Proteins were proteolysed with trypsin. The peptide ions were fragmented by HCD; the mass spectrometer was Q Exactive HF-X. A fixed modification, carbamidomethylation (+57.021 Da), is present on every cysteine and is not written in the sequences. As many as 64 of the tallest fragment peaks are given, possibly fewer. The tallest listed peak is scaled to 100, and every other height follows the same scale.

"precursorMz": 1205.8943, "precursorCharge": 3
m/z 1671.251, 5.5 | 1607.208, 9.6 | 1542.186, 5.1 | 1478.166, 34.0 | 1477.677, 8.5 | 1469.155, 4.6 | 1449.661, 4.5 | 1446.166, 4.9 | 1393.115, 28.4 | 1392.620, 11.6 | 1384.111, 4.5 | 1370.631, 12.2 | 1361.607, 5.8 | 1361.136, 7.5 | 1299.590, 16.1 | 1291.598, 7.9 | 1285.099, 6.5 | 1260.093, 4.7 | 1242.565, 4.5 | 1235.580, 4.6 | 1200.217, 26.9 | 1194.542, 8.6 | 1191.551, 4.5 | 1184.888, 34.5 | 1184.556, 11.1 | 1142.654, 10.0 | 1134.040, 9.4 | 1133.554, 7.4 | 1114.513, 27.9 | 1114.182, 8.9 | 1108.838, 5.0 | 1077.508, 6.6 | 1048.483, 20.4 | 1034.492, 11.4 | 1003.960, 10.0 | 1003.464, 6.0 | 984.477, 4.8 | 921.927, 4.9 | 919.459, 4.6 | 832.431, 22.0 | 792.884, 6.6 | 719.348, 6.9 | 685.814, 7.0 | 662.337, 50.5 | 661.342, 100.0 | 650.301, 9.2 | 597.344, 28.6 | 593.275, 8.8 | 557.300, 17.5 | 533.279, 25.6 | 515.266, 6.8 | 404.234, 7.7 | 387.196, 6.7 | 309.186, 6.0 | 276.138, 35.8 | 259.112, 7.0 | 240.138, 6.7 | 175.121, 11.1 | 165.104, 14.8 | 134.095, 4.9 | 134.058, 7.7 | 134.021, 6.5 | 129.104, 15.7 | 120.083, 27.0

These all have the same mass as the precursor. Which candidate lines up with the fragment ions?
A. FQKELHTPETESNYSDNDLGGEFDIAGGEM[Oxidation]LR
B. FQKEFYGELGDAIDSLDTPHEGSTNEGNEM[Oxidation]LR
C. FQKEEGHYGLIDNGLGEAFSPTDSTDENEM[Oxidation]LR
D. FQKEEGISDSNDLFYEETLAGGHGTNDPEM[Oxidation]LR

Answer: D, FQKEEGISDSNDLFYEETLAGGHGTNDPEM[Oxidation]LR. Compare the matched b and y ions: 5 for A, 5 for B, 7 for C and 24 for D.

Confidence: very strong
Identified fragments: 175.121 y1; 661.342 y5; 1048.483 y9; 593.275 y10^2; 1242.565 y11; 1299.590 y12; 650.301 y12^2; 1370.631 y13; 685.814 y13^2; 792.884 y15^2; 921.927 y17^2; 1003.464 y18^2; 1291.598 y23^2; 1392.620 y25^2; 1477.677 y27^2; 1542.186 y28^2; 1114.182 y30^3; 276.138 b2; 404.234 b3; 533.279 b4; 719.348 b6; 832.431 b7; 919.459 b8; 1034.492 b9; 1235.580 b11; 1478.166 b27^2; 597.344 y5-CH4SO; 1384.111 y25-NH3^2; 259.112 b2-NH3; 515.266 b4-H2O; 1114.513 b19-H2O^2; 1469.155 b27-H2O^2; 1184.556 prec-CH4SO^3; 1200.217 prec-NH3^3; 120.083 F immonium; 1003.960 y18^2 13C; 1184.888 prec-CH4SO^3 13C; 1393.115 y25^2 13C